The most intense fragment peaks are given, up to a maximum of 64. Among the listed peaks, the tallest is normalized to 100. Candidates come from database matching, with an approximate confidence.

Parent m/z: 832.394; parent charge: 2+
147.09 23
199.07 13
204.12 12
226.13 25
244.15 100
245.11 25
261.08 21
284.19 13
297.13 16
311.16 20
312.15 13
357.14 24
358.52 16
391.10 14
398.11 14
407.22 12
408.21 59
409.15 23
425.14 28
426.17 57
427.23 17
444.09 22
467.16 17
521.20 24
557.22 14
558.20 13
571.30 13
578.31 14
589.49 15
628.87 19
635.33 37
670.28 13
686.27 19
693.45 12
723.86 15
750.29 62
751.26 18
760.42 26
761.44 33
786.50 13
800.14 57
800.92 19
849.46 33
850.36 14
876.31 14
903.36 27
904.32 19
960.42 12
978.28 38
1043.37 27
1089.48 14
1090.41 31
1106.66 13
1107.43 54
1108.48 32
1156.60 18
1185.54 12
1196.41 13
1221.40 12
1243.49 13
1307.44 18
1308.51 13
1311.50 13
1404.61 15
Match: ENLSIEEVN[+0.9840]NLM[+15.9949]NK (good, 95%)
Molecular formula: C68H114N18O28S
Cleavages seen: 12 of 13
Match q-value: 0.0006
Protein match: Acetate kinase (ackA, D6GU68)
Protein's organism: Filifactor alocis
Observed mass: 1662.773 Da
Residues whose order the peaks leave open: E1-N2
Annotated peaks: 147.09: y1 +K; 261.08: y2 +N; 408.21: y3 +M[+15.9949]; 521.20: y4 +L; 635.33: y5 +N; 750.29: y6 +N[+0.9840]; 849.46: y7 +V; 425.14: y7²⁺; 978.28: y8 +E; 1107.43: y9 +E; 1307.44: y11 +SI; 244.15: b2 +EN; 357.14: b3 +L; 444.09: b4 +S; 557.22: b5 +I; 686.27: b6 +E; 391.10: y3-NH3; 960.42: y8-H2O; 1089.48: y9-H2O; 1090.41: y9-NH3; 226.13: b2-H2O; 426.17: b4-H2O; 409.15: y3 isotope; 751.26: y6 isotope; 850.36: y7 isotope; 1108.48: y9 isotope; 1308.51: y11 isotope

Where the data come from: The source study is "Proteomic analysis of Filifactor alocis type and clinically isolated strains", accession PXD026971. Source species: Filifactor alocis. The sample: material: cells; medium: fastidious anaerobe agar; time: 3 days; extract: tryptic digest (PreOmics iST). Digested with trypsin. Acquisition details: instrument Orbitrap Fusion, fragmentation HCD. Expect fragment mass errors of up to 0.5 m/z.